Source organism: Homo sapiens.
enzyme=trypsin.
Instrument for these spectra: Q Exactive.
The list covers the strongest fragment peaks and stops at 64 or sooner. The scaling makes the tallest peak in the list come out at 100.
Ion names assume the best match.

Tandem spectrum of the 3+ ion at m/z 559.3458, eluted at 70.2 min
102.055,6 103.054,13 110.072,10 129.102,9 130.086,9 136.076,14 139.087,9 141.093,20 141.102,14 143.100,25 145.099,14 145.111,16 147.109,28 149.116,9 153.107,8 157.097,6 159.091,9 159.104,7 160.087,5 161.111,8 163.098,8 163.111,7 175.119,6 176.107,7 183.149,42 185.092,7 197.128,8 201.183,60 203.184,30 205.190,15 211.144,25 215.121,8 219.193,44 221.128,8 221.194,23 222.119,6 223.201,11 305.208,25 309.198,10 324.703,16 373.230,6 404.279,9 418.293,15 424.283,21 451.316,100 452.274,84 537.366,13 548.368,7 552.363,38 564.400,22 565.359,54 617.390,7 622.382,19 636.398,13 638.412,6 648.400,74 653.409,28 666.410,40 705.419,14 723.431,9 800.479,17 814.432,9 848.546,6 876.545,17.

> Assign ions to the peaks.
ion	m/z
y1 +K[iTRAQ8plex]	451.316
y2 +T	552.363
y3 +T	653.409
y4 +F	800.479
b1 +[iTRAQ8plex]-F	452.274
b2 +L	565.359
b3 +T	666.410
b5 +PL	876.545
b3-H2O	648.400
a1	424.283
a2	537.366
a3	638.412
a5	848.546
int(PL-CO)	183.149
int(PL)	211.144
intact tag	305.208

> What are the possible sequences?
[iTRAQ8plex]-FLTPLFTTK[iTRAQ8plex]
Estimated probability: 0.99
Other candidates: n/a

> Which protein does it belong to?
Ammonium transporter Rh type A (RHAG, Q02094), residues 313 to 321.

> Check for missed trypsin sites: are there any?
No missed cleavages.

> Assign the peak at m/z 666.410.
That's b3 at m/z 666.410, in other words the first 3 residues (FLT), charge 1+.